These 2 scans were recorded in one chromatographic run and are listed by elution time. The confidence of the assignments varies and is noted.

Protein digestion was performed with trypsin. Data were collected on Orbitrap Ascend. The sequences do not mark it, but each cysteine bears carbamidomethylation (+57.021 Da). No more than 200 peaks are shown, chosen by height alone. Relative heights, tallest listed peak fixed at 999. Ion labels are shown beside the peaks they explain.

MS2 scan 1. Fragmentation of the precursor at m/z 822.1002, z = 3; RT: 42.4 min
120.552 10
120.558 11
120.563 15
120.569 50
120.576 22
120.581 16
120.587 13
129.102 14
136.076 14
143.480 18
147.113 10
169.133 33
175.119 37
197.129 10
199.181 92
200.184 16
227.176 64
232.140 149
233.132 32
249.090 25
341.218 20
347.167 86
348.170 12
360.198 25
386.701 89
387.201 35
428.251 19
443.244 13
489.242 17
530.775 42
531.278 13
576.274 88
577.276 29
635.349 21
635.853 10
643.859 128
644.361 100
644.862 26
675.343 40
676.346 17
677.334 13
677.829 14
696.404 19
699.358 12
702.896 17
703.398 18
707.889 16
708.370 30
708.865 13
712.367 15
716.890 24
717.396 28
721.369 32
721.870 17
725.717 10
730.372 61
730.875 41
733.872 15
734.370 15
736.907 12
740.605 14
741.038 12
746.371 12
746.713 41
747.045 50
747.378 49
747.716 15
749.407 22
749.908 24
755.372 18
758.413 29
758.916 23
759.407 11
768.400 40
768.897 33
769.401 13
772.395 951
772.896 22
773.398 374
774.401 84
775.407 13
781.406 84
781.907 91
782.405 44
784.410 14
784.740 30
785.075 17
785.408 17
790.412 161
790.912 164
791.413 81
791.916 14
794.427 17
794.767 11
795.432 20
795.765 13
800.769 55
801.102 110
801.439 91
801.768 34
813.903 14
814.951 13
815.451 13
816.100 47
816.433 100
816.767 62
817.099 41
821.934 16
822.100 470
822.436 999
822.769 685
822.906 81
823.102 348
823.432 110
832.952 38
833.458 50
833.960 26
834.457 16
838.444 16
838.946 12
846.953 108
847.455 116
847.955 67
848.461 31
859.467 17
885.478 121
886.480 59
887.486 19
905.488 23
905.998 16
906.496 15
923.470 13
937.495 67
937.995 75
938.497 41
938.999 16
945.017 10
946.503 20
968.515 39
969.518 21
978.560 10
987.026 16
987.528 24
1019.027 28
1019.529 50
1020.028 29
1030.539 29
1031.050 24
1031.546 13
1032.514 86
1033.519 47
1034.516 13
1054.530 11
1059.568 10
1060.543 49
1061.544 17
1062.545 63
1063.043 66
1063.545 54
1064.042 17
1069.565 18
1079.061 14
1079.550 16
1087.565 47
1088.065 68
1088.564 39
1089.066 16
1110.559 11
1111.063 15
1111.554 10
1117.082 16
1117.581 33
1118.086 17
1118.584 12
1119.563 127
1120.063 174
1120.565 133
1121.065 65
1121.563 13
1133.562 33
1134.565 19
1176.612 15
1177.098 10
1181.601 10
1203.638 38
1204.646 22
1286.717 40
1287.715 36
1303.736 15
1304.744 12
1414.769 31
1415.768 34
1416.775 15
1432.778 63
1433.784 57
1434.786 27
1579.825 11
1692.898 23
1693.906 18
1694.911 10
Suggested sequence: no confident match
Precursor neutral mass: 2463.279 Da

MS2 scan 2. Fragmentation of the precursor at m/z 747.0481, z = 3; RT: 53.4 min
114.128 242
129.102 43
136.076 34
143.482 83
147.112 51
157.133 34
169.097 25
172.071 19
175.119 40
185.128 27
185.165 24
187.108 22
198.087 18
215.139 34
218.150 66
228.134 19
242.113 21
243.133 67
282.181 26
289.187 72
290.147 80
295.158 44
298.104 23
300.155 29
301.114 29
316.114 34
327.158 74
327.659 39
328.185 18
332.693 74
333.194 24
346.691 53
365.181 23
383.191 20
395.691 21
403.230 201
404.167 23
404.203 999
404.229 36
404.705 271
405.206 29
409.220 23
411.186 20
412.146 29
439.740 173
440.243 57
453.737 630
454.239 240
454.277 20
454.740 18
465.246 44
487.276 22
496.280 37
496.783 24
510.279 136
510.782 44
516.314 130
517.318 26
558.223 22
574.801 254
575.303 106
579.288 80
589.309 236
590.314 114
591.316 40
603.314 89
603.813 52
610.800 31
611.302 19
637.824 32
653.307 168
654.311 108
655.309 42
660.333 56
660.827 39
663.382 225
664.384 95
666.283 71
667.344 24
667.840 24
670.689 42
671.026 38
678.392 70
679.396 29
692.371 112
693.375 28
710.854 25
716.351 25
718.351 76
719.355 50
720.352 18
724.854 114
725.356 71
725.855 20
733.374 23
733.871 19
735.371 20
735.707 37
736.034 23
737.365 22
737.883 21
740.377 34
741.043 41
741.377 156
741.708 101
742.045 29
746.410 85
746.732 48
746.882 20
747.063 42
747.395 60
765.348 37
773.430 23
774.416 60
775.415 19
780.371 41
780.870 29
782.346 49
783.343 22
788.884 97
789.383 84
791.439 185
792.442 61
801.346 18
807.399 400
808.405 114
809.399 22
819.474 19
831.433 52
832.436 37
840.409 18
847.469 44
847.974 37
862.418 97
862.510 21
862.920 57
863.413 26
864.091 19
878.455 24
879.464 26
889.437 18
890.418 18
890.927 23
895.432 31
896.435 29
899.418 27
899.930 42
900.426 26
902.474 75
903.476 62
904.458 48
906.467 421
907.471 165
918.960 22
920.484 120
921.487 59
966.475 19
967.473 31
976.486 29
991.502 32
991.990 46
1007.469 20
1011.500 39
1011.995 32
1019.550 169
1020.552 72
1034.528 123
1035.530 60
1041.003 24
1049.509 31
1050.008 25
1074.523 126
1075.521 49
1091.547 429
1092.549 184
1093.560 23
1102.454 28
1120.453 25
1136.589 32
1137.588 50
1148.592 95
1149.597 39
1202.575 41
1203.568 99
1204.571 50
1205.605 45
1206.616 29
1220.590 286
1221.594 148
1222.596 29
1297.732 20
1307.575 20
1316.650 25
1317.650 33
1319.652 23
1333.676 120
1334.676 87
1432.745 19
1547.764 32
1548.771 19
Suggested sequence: not identified
Precursor neutral mass: 2238.122 Da